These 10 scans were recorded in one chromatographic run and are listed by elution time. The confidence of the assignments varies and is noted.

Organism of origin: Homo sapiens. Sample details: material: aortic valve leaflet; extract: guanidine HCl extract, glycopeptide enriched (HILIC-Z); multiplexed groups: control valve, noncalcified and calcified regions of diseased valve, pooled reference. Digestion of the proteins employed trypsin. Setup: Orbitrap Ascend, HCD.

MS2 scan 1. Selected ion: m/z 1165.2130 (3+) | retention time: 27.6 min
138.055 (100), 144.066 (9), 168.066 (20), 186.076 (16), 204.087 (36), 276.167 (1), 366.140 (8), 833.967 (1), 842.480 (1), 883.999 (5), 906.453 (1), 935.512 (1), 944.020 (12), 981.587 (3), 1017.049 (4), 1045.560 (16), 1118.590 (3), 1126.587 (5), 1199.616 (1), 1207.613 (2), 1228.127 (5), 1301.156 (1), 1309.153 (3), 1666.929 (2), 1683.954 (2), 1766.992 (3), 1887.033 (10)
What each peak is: 276.167 y2; 981.587 b3; 138.055 oxonium HexNAc fragment; 144.066 oxonium HexNAc fragment; 168.066 oxonium HexNAc-2H2O; 186.076 oxonium HexNAc-H2O; 204.087 oxonium HexNAc; 366.140 oxonium HexHexNAc; 842.480 Y0++; 944.020 Y1++; 1017.049 Y1+Fuc++; 1045.560 Y2++; 1118.590 Y2+Fuc++; 1126.587 Y3++; 1207.613 Y4++; 1683.954 Y0; 1887.033 Y1
Proposed peptide: [TMTpro]-K[TMTpro]EDALN[Glycan:HexNAc5Hex4Fuc1]ETR
Certainty: highly likely
Modified residues: a TMTpro tag on the N-terminus, a TMTpro tag on K1 and an N-glycan of composition HexNAc5Hex4Fuc1 on N6 | Elemental formula: C129[13C]14H239N21[15N]4O73 | Protein: Clusterin (CLU, P10909) | Residues: 81-89 | Protein's organism: Homo sapiens

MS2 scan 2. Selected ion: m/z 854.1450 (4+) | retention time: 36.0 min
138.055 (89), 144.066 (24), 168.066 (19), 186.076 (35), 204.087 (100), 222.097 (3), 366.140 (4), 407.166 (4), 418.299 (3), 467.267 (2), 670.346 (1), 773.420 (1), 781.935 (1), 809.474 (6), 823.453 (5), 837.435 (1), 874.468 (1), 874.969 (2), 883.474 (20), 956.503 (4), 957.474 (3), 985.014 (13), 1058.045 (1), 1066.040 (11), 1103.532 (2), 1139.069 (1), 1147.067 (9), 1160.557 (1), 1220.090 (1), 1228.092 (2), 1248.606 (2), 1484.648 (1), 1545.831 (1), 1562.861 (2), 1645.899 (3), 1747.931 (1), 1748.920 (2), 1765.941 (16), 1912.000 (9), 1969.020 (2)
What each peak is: 418.299 b1; 809.474 b4; 138.055 oxonium HexNAc fragment; 144.066 oxonium HexNAc fragment; 168.066 oxonium HexNAc-2H2O; 186.076 oxonium HexNAc-H2O; 204.087 oxonium HexNAc; 366.140 oxonium HexHexNAc; 781.935 Y0++; 883.474 Y1++; 956.503 Y1+Fuc++; 985.014 Y2++; 1058.045 Y2+Fuc++; 1066.040 Y3++; 1147.067 Y4++; 1228.092 Y5++; 1562.861 Y0; 1765.941 Y1; 1912.000 Y1+Fuc; 1969.020 Y2
Proposed peptide: [TMTpro]-LYLDHNN[Glycan:HexNAc6Hex3Fuc1]LTR
Certainty: highly likely
Modified residues: a TMTpro tag on the N-terminus and an N-glycan of composition HexNAc6Hex3Fuc1 on N7 | Elemental formula: C135[13C]7H230N24[15N]2O69 | Protein: Fibromodulin (FMOD, Q06828) | Residues: 160-169 | Protein's organism: Homo sapiens

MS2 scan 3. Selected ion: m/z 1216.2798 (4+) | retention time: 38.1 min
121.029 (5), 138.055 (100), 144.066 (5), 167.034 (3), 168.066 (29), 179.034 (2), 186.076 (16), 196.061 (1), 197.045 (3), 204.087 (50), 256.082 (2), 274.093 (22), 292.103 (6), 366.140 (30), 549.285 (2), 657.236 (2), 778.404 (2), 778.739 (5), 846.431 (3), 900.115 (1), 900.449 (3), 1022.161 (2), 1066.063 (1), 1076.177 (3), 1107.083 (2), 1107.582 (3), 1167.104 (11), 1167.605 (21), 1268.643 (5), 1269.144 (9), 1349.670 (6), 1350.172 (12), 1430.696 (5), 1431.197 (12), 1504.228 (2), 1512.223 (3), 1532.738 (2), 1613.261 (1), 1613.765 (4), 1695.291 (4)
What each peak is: none made
Proposed peptide: not identified

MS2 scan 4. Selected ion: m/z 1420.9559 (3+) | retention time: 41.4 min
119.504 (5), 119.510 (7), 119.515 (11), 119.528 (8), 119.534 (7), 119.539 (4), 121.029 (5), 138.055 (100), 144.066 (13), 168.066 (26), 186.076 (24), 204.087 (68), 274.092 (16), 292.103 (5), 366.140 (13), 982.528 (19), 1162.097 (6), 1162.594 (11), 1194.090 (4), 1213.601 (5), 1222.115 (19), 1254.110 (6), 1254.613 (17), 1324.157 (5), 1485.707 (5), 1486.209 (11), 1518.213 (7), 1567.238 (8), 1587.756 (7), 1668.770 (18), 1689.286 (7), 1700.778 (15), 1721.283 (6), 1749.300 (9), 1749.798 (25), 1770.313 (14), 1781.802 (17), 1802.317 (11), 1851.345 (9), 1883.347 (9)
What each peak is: none made
Proposed peptide: unknown

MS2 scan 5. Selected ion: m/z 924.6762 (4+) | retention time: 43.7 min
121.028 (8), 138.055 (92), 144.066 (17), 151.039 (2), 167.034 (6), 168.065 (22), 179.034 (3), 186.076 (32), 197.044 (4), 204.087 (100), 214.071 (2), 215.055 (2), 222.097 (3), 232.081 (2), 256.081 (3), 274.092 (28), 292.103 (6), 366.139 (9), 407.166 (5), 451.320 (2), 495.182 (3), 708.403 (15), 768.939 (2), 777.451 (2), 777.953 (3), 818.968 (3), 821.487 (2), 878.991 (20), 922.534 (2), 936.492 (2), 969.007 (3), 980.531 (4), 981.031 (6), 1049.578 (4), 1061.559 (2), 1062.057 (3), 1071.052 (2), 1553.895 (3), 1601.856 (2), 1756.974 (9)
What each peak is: 451.320 y1; 708.403 y3; 821.487 y4; 922.534 y5; 138.055 oxonium HexNAc fragment; 144.066 oxonium HexNAc fragment; 168.065 oxonium HexNAc-2H2O; 186.076 oxonium HexNAc-H2O; 204.087 oxonium HexNAc; 274.092 oxonium NeuAc-H2O; 292.103 oxonium NeuAc; 366.139 oxonium HexHexNAc; 777.451 Y0++; 878.991 Y1++; 980.531 Y2++; 1061.559 Y3++; 1553.895 Y0; 1756.974 Y1; 777.953 Y0++ isotope; 981.031 Y2++ isotope; 1062.057 Y3++ isotope
Proposed peptide: [TMTpro]-GGNVTLPC[Carbamidomethyl]K[TMTpro] carrying about 2142 Da of N-glycan of unsettled composition
Certainty: highly likely

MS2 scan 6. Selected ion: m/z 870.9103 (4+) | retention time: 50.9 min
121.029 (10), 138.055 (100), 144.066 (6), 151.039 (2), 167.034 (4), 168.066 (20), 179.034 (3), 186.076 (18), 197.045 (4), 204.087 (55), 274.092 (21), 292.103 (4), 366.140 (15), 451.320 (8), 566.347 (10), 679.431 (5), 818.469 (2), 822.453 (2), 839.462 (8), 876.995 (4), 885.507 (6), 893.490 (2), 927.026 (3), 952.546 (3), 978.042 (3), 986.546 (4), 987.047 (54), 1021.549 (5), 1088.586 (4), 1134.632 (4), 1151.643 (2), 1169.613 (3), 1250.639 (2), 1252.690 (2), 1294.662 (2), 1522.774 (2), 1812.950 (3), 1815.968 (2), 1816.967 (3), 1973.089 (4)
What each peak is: 451.320 y1; 566.347 y2; 679.431 y3; 839.462 y4; 952.546 y5; 1151.643 y7; 1252.690 y8; 818.469 b5; 138.055 oxonium HexNAc fragment; 144.066 oxonium HexNAc fragment; 168.066 oxonium HexNAc-2H2O; 186.076 oxonium HexNAc-H2O; 204.087 oxonium HexNAc; 274.092 oxonium NeuAc-H2O; 292.103 oxonium NeuAc; 366.140 oxonium HexHexNAc; 885.507 Y0++; 987.047 Y1++; 1088.586 Y2++; 1169.613 Y3++; 1250.639 Y4++; 1973.089 Y1
Proposed peptide: [TMTpro]-N[Glycan:HexNAc3Hex5NeuAc1]VTAQIC[Carbamidomethyl]IDK[TMTpro]
Certainty: highly likely
Modified residues: a TMTpro tag on the N-terminus, an N-glycan of composition HexNAc3Hex5NeuAc1 on N1, carbamidomethylation on C7 and a TMTpro tag on K10 | Elemental formula: C129[13C]14H240N20[15N]4O71S | Protein: Collagen alpha-1(VI) chain (COL6A1, P12109) | Residues: 804-813 | Protein's organism: Homo sapiens

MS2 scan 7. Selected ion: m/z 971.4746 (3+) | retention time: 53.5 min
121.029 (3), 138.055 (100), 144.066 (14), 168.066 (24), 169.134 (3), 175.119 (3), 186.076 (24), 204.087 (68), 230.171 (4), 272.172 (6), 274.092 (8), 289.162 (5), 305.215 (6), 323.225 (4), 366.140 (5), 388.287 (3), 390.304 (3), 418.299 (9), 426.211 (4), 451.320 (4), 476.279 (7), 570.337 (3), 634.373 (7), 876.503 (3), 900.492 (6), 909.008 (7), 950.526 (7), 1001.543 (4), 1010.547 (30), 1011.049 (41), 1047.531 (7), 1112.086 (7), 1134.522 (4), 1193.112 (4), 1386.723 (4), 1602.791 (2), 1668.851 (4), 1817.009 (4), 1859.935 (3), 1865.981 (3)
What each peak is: 175.119 y1; 272.172 y2; 570.337 y5; 418.299 b1; 634.373 b3; 876.503 b5; 390.304 a1; 138.055 oxonium HexNAc fragment; 144.066 oxonium HexNAc fragment; 168.066 oxonium HexNAc-2H2O; 186.076 oxonium HexNAc-H2O; 204.087 oxonium HexNAc; 366.140 oxonium HexHexNAc; 909.008 Y0++; 1010.547 Y1++; 1112.086 Y2++; 1193.112 Y3++; 1817.009 Y0; 305.215 cleaved tag; 1011.049 Y1++ isotope
Proposed peptide: [TMTpro]-ITDIENGSLANIPR carrying about 1095 Da of N-glycan of unsettled composition
Certainty: highly likely

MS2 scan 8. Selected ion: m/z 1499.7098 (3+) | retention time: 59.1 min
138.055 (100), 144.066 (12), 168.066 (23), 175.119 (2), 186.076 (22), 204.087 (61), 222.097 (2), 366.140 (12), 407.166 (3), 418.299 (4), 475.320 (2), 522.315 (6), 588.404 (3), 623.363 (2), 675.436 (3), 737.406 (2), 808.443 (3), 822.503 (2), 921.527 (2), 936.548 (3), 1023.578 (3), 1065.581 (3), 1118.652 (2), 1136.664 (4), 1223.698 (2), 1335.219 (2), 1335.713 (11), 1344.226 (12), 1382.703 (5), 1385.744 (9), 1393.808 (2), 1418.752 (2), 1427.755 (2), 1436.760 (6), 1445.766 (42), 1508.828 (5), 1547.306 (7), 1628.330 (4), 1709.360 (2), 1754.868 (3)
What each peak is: 175.119 y1; 522.315 y4; 623.363 y5; 737.406 y6; 808.443 y7; 921.527 y8; 1065.581 y10; 418.299 b1; 475.320 b2; 588.404 b3; 675.436 b4; 822.503 b5; 936.548 b6; 1023.578 b7; 1136.664 b8; 1223.698 b9; 1393.808 b11; 1508.828 b12; 1118.652 b8-H2O; 138.055 oxonium HexNAc fragment; 144.066 oxonium HexNAc fragment; 168.066 oxonium HexNAc-2H2O; 186.076 oxonium HexNAc-H2O; 204.087 oxonium HexNAc; 366.140 oxonium HexHexNAc; 1344.226 Y0++; 1445.766 Y1++; 1547.306 Y2++; 1628.330 Y3++; 1709.360 Y4++
Proposed peptide: [TMTpro]-LGLSFNSISAVDNGSLANTPHLR plus an N-glycan near 1810 Da; its composition is open
Certainty: highly likely

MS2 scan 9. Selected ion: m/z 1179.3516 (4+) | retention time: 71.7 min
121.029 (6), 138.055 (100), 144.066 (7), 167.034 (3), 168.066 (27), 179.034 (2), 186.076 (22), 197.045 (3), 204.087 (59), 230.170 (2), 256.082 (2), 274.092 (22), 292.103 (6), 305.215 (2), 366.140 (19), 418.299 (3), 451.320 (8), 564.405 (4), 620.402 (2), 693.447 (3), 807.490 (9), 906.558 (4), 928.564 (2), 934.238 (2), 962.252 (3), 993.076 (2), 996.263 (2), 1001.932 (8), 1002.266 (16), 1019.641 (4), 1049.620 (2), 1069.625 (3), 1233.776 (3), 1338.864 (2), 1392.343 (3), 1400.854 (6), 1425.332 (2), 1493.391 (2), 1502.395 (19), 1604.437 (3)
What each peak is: 451.320 y1; 564.405 y2; 693.447 y3; 807.490 y4; 906.558 y5; 1019.641 y6; 1233.776 y8; 418.299 b1; 620.402 b5++; 1338.864 b6; 138.055 oxonium HexNAc fragment; 144.066 oxonium HexNAc fragment; 168.066 oxonium HexNAc-2H2O; 186.076 oxonium HexNAc-H2O; 204.087 oxonium HexNAc; 274.092 oxonium NeuAc-H2O; 292.103 oxonium NeuAc; 366.140 oxonium HexHexNAc; 934.238 Y0+++; 1001.932 Y1+++; 1069.625 Y2+++; 1400.854 Y0++; 1502.395 Y1++; 305.215 cleaved tag; 1002.266 Y1+++ isotope
Proposed peptide: [TMTpro]-IFLK[TMTpro]EVNDTLLVNELK[TMTpro] carrying about 1914 Da of N-glycan of unsettled composition
Certainty: highly likely

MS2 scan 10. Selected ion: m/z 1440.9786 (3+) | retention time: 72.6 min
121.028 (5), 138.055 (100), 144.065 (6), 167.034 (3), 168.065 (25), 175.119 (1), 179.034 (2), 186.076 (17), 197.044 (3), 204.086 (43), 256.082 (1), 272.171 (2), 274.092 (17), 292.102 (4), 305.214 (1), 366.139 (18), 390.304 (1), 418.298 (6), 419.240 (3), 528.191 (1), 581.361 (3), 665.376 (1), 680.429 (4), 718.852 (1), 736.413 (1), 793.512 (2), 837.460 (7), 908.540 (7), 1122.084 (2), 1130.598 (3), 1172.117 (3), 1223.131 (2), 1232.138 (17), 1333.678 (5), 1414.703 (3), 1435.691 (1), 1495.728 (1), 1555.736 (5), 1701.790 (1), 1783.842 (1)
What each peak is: 175.119 y1; 272.171 y2; 419.240 y3; 665.376 y5; 736.413 y6; 837.460 y7; 418.298 b1; 581.361 b2; 680.429 b3; 793.512 b4; 908.540 b5; 390.304 a1; 138.055 oxonium HexNAc fragment; 144.065 oxonium HexNAc fragment; 168.065 oxonium HexNAc-2H2O; 186.076 oxonium HexNAc-H2O; 204.086 oxonium HexNAc; 366.139 oxonium HexHexNAc; 528.191 oxonium Hex2HexNAc; 1130.598 Y0++; 1232.138 Y1++; 1333.678 Y2++; 1414.703 Y3++; 1495.728 Y4++; 305.214 cleaved tag
Proposed peptide: [TMTpro]-IYVLDGTQNDTAFVFPR, glycosylated (about 2061 Da of glycan, composition uncertain)
Certainty: highly likely